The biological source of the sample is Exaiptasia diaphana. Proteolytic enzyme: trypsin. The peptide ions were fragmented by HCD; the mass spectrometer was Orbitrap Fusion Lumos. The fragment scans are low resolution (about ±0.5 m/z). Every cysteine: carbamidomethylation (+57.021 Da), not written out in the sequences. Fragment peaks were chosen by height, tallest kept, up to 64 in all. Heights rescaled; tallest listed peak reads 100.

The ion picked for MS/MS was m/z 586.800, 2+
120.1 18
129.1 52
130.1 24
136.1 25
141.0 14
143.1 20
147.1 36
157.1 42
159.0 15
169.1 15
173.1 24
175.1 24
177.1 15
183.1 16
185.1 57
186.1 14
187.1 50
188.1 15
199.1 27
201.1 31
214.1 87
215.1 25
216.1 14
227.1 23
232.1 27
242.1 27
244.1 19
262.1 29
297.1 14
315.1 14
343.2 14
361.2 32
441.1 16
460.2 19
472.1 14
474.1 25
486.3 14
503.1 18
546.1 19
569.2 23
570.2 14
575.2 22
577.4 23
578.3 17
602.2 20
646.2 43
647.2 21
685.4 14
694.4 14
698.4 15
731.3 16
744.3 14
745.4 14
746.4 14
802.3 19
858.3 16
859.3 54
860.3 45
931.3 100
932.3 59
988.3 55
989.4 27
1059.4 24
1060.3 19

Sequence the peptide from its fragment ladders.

Precursor m/z = 586.800, charge = 2+, neutral mass = 1171.585 Da.

We read the y series from the C-terminus, starting from water plus a proton (19.018):
y1 175.1: +156.1 = R
y2 232.1: +57.0 = G
y4 460.2: +228.1 = maybe D + L/I, or E + V, or M + P, or N + N; order not shown
y5 575.2: +115.0 = D
y6 646.2: +71.0 = A
y7 745.4: +99.2 = V
y8 802.3: +56.9 = G
y9 859.3: +57.0 = G
y10 988.3: +129.0 = E
y11 1059.4: +71.1 = A
MH+ exceeds the last y ion by 113.2, corresponding to L/I

These singly charged ions give only part of the sequence: LAEGGVAD[gap 228.1]GR. Read L as L or I.

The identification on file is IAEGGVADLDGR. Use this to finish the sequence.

228.1 = LD (calculated 228.111)
Total: 1171.583 Da calculated, 1171.585 Da from the precursor.

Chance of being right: 0.99
Identified fragments:
175.1: y1
232.1: y2
460.2: y4
575.2: y5
646.2: y6
745.4: y7
802.3: y8
859.3: y9
988.3: y10
1059.4: y11
185.1: b2
214.1: y2-H2O
157.1: a2
343.2: a4
647.2: y6 13C
989.4: y10 13C
1060.3: y11 13C